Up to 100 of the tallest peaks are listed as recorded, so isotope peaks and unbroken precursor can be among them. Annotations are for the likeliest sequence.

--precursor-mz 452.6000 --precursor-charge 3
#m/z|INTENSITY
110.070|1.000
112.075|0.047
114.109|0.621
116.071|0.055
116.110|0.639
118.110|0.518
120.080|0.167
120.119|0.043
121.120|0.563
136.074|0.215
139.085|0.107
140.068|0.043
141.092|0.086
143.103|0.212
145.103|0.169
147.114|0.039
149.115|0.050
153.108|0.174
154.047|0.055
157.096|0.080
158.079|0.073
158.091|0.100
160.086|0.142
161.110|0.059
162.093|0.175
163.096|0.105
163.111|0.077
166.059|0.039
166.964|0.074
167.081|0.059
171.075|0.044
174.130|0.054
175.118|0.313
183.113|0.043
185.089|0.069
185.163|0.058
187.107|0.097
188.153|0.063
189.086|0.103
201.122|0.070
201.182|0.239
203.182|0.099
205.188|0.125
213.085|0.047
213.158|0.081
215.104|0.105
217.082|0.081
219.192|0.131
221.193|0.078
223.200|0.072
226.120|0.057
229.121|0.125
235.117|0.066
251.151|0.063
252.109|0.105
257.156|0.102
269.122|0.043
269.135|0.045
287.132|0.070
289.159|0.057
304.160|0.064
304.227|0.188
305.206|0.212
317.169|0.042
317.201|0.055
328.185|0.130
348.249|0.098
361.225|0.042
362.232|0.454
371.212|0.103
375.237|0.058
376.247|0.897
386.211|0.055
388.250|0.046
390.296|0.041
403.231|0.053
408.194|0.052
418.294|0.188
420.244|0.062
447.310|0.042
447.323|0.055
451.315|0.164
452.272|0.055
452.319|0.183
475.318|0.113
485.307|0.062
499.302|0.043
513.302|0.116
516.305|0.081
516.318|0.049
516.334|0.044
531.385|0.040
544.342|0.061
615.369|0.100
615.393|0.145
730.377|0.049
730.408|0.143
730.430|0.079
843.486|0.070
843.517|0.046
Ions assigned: 175.118 -> y(1) +R | 304.160 -> y(2) +E | 403.231 -> y(3) +V | 516.318 -> y(4) +L | 730.408 -> y(6) +DV | 843.486 -> y(7) +L | 376.247 -> b(1) +[iTRAQ8plex]-A | 513.302 -> b(2) +H | 257.156 -> b(2)++ | 371.212 -> b(4)++ +LD | 158.091 -> y(1)-NH3 | 287.132 -> y(2)-NH3 | 348.249 -> a(1) | 485.307 -> a(2) | 328.185 -> LDV internal | 110.070 -> immonium H | 114.109 -> reporter ion | 116.110 -> reporter ion | 118.110 -> reporter ion | 120.119 -> reporter ion | 121.120 -> reporter ion
Call: [iTRAQ8plex]-AHLDVLVER 99%
Modifications: an iTRAQ 8-plex tag on the N-terminus | Error: -6.9 ppm | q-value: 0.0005 | From protein: Ig-like domain-containing protein (HLA-DOA, A0ABI8AJ58) | Protein's organism: Felis catus | Measured neutral mass: 1354.778 Da | Residues whose order the peaks leave open: none

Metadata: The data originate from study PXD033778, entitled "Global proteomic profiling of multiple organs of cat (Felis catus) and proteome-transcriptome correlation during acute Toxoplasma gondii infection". Sample from Felis catus. The sample: time: 7 days post-infection. The sample was digested using trypsin. Measurements were performed with TripleTOF 5600 as the instrument.